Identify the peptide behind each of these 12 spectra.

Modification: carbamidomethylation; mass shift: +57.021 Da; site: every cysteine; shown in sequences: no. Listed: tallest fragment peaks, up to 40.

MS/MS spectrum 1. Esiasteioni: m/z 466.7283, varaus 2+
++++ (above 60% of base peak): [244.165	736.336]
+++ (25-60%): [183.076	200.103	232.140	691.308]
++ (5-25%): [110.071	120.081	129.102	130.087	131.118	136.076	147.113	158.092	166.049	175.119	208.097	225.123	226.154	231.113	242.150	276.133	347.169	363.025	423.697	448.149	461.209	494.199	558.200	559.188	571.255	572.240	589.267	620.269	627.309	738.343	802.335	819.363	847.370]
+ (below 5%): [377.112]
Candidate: IQANM[Oxidation]DPK
Conf.: near certain, 99%
Mods: oxidation on M5
Precursor error: -1.4 ppm
Neutral mass: 931.442 Da
Order not shown by the fragments: N4-D6
Fragment annotation: 129.102 y1-H2O, 130.087 y1-NH3, 147.113 y1, 225.123 b2-NH3, 226.154 y2-H2O, 242.150 b2, 244.165 y2, 377.112 int NM[Oxidation]D, 448.149 int ANM[Oxidation]D, 620.269 y5, 627.309 y6-CH4SO, 691.308 y6, 802.335 y7-NH3, 819.363 y7

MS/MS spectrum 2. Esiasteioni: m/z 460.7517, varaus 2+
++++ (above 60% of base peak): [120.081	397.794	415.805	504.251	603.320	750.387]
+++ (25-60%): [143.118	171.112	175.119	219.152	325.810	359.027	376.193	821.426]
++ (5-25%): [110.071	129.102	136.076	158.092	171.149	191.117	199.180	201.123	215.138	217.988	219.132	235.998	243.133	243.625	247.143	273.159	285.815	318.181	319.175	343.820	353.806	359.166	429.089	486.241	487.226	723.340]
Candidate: VAFVQGGSR
Conf.: near certain, 99%
Mods: none
Precursor error: +1.4 ppm
Neutral mass: 919.489 Da
Order not shown by the fragments: G7-S8
Fragment annotation: 120.081 immonium F, 143.118 a2, 158.092 y1-NH3, 171.112 b2, 175.119 y1, 243.625 y5-H2O^2, 247.143 int FV, 318.181 b3, 319.175 y3, 359.166 y4-NH3, 376.193 y4, 486.241 y5-H2O, 487.226 y5-NH3, 504.251 y5, 603.320 y6, 750.387 y7, 821.426 y8

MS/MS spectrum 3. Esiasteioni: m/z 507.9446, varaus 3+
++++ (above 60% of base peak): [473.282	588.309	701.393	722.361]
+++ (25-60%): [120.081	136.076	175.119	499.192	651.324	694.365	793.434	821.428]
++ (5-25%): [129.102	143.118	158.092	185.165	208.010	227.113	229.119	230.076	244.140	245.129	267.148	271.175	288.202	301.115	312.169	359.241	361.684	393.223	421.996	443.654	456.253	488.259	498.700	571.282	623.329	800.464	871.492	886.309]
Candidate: SRPFYAVIDNALR
Conf.: near certain, 99%
Mods: none
Precursor error: +1.3 ppm
Neutral mass: 1520.812 Da
Order not shown by the fragments: S1-R2, P3-F4
Fragment annotation: 120.081 immonium F, 136.076 immonium Y, 158.092 y1-NH3, 175.119 y1, 227.113 b2-NH3, 229.119 int ID, 230.076 int DN, 244.140 b2, 245.129 int PF, 271.175 y2-NH3, 288.202 y2, 301.115 int DNA, 359.241 y3, 361.684 b6^2, 456.253 y4-NH3, 473.282 y4, 488.259 b4, 571.282 y5-NH3, 588.309 y5, 623.329 a5, 651.324 b5, 694.365 a6, 701.393 y6, 722.361 b6, 793.434 a7, 800.464 y7, 821.428 b7, 871.492 y8

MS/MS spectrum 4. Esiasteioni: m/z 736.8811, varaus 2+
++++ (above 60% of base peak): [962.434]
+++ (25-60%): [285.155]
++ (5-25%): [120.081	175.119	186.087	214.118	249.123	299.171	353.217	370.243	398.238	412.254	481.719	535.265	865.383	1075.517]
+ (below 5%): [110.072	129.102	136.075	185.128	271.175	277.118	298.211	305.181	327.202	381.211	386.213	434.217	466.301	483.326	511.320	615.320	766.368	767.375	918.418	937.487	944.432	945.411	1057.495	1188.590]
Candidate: VNALLPGGTDTAMGR
Conf.: near certain, 99%
Mods: none
Precursor error: +1.6 ppm
Neutral mass: 1471.748 Da
Order not shown by the fragments: V1-N2, G7-D10, A12-G14
Fragment annotation: 175.119 y1, 185.128 int AL, 186.087 int NA, 214.118 b2, 285.155 b3, 298.211 int ALL, 299.171 int NAL, 370.243 a4, 381.211 b4-NH3, 398.238 b4, 412.254 int NALL, 434.217 y4, 481.719 y10^2, 483.326 a5, 511.320 b5, 535.265 y5, 865.383 y9, 944.432 y10-H2O, 945.411 y10-NH3, 962.434 y10, 1075.517 y11, 1188.590 y12

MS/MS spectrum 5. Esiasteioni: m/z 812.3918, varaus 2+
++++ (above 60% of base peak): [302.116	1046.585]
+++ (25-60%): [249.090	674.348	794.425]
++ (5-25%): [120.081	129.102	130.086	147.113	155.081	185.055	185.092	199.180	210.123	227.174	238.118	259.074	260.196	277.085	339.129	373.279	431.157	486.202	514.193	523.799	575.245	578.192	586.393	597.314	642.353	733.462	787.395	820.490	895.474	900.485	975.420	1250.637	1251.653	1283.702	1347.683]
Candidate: M[Oxidation]EPGM[Oxidation]PESFNVLLK
Conf.: near certain, 99%
Mods: oxidation on M1 and oxidation on M5
Precursor error: +0.4 ppm
Neutral mass: 1622.769 Da
Order not shown by the fragments: M1-E2, P6-E7, N10-V11
Fragment annotation: 120.081 immonium F, 129.102 y1-H2O, 130.086 y1-NH3, 147.113 y1, 155.081 int PG, 199.180 int LL-CO, 227.174 int LL, 249.090 a2, 259.074 b2-H2O, 260.196 y2, 277.085 b2, 302.116 int PGM[Oxidation], 373.279 y3, 431.157 b4, 514.193 b5-CH4SO, 523.799 y9^2, 575.245 int PESFN, 578.192 b5, 586.393 y5, 597.314 y10^2, 642.353 y12-CH4SO^2, 674.348 y12^2, 733.462 y6, 820.490 y7, 1046.585 y9, 1250.637 y11, 1283.702 y12-CH4SO, 1347.683 y12

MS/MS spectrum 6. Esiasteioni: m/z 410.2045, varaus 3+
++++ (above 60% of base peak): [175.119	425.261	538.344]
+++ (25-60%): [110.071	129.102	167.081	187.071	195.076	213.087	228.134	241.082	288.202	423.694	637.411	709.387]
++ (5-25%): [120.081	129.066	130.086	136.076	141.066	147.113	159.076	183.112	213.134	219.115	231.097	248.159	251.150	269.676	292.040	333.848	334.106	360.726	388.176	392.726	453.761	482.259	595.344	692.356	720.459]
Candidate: EEGEM[Oxidation]VIHLR
Conf.: near certain, 99%
Mods: oxidation on M5
Precursor error: -0.1 ppm
Neutral mass: 1227.592 Da
Order not shown by the fragments: E1-E4
Fragment annotation: 110.071 immonium H, 159.076 int EG-CO, 175.119 y1, 187.071 int EG, 213.134 y3^2, 231.097 a2, 241.082 b2-H2O, 251.150 int IH, 269.676 y4^2, 288.202 y2, 334.106 int GEM[Oxidation], 360.726 y6-CH4SO^2, 392.726 y6^2, 425.261 y3, 538.344 y4, 637.411 y5

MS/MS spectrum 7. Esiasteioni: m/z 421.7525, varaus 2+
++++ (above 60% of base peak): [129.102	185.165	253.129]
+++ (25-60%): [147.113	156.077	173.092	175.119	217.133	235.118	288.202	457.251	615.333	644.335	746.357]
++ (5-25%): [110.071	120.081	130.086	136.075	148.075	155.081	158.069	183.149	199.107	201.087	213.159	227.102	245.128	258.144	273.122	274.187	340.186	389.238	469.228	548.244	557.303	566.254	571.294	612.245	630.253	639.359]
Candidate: KVPELEK
Conf.: very likely, 90%
Mods: none
Precursor error: -0.6 ppm
Neutral mass: 841.490 Da
Order not shown by the fragments: K1-V2, P3-E4, L5-E6
Fragment annotation: 129.102 y1-H2O, 130.086 y1-NH3, 147.113 y1, 258.144 y2-H2O, 340.186 b6-NH3^2, 389.238 y3, 615.333 y5

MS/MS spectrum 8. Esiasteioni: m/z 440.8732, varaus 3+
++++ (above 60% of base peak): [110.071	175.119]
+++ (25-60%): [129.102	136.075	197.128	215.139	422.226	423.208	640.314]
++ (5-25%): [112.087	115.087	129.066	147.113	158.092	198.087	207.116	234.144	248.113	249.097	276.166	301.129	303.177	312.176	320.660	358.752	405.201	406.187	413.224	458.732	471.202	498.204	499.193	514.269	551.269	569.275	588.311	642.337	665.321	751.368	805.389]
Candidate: QSYHYQTHTR
Conf.: near certain, 99%
Mods: none
Precursor error: -2.2 ppm
Neutral mass: 1319.598 Da
Order not shown by the fragments: Q1-H4
Fragment annotation: 110.071 immonium H, 112.087 immonium R-NH3, 136.075 immonium Y, 158.092 y1-NH3, 175.119 y1, 198.087 b2-H2O, 207.116 y3^2, 276.166 y2, 301.129 int YH, 413.224 y3, 498.204 b4-H2O, 499.193 b4-NH3, 514.269 y4, 642.337 y5, 805.389 y6

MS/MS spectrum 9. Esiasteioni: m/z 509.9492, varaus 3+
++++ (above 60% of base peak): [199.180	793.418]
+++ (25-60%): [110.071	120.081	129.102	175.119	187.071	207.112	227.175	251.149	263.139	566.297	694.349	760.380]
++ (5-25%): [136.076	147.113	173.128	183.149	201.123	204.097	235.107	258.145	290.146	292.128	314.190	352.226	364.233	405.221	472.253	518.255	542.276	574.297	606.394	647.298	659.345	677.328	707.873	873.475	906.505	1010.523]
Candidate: IPGIHHILEVEDR
Conf.: near certain, 99%
Mods: none
Precursor error: +3.4 ppm
Neutral mass: 1526.826 Da
Order not shown by the fragments: G3-I4, V10-E11
Fragment annotation: 110.071 immonium H, 175.119 y1, 183.149 a2, 290.146 y2, 364.233 int HIL, 405.221 int PGIH, 472.253 y12^3, 518.255 y4, 574.297 y9^2, 647.298 y5, 659.345 y11^2, 707.873 y12^2, 760.380 y6, 873.475 y7, 1010.523 y8

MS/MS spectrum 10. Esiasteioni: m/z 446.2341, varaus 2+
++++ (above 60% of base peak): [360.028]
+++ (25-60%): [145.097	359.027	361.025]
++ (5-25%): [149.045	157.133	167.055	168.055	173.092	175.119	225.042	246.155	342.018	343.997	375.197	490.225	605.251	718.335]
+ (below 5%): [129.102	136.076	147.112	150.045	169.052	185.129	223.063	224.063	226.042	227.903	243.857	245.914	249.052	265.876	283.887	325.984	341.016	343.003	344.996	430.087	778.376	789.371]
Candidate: IAEMTAQK
Conf.: very likely, 90%
Mods: none
Precursor error: +0.6 ppm
Neutral mass: 890.454 Da
Order not shown by the fragments: E3-Q7
Fragment annotation: 129.102 y1-H2O, 147.112 y1, 157.133 a2, 185.129 b2, 778.376 y7

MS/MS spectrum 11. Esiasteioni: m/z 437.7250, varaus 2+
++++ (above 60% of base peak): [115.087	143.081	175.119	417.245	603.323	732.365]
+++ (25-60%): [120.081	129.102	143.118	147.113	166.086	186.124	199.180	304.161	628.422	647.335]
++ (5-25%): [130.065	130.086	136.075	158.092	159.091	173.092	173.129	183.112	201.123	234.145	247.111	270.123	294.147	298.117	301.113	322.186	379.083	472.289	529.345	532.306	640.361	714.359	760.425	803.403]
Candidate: AAEWLER
Conf.: near certain, 99%
Mods: none
Precursor error: +1.1 ppm
Neutral mass: 873.435 Da
Order not shown by the fragments: none
Fragment annotation: 115.087 a2, 143.081 b2, 158.092 y1-NH3, 159.091 immonium W, 175.119 y1, 304.161 y2, 417.245 y3, 603.323 y4, 714.359 y5-H2O, 732.365 y5, 803.403 y6

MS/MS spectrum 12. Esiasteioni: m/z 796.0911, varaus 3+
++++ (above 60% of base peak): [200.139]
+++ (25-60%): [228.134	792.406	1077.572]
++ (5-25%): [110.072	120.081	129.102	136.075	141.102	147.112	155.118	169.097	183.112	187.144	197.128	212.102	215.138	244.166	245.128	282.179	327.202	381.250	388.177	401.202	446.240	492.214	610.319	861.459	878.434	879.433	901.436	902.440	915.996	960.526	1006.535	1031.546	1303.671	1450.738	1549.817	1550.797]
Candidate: NIVNDPALVFDDIVTNEEIKK
Conf.: very likely, 90%
Mods: none
Precursor error: +3.6 ppm
Neutral mass: 2385.251 Da
Order not shown by the fragments: N1-I2, N4-D5, P6-L8, D11-I13, T15-K20
Fragment annotation: 120.081 immonium F, 129.102 y1-H2O, 147.112 y1, 200.139 a2, 228.134 b2, 282.179 int PAL, 327.202 b3, 381.250 int PALV, 861.459 y7, 915.996 y16^2, 960.526 y8, 1303.671 y11, 1450.738 y12, 1549.817 y13

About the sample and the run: Proteins were subjected to digestion with trypsin. The fragmentation method was HCD, and the measurements were made on Q Exactive.